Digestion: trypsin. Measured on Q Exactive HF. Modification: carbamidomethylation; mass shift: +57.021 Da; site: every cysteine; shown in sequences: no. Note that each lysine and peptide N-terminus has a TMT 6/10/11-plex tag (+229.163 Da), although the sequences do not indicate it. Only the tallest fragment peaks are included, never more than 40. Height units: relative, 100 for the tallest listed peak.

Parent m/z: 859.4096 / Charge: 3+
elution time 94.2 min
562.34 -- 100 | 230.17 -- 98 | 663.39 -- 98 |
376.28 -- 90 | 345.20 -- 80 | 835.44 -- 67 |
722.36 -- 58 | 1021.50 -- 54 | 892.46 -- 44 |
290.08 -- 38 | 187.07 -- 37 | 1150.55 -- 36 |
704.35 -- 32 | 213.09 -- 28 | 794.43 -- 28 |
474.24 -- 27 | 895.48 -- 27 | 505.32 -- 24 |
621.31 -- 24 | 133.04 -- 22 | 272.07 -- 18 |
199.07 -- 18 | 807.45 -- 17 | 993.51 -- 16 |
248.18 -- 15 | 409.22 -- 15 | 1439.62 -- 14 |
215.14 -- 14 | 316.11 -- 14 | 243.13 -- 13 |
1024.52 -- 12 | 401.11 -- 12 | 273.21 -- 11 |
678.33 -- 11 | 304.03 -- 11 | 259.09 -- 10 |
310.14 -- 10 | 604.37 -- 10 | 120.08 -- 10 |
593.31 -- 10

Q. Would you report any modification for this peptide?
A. Yes. Present: deamidation on N1.

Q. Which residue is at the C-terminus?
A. K (lysine).

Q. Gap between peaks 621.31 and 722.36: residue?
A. A gap of 101.05 fits threonine (T), residue mass 101.05.

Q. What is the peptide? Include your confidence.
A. N(+0.98)EFTLGEECELETMTGEK [0.99]

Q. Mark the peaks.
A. 120.08 is imm(F), 133.04 is imm(C(cam)), 187.07 is internal GE, 215.14 is internal TL, 230.17 is intact tag, 243.13 is internal EL, 259.09 is internal EE, 272.07 is internal EC-H2O, 290.08 is internal EC, 316.11 is internal GEE, 345.20 is b(1), 376.28 is y(1), 474.24 is b(2), 505.32 is y(2), 562.34 is y(3), 593.31 is a(3), 621.31 is b(3), 663.39 is y(4), 704.35 is b(4)-H2O, 722.36 is b(4), 794.43 is y(5), 807.45 is a(5), 835.44 is b(5), 892.46 is b(6), 895.48 is y(6), 993.51 is a(7), 1021.50 is b(7), 1024.52 is y(7), 1150.55 is b(8), 1439.62 is b(10)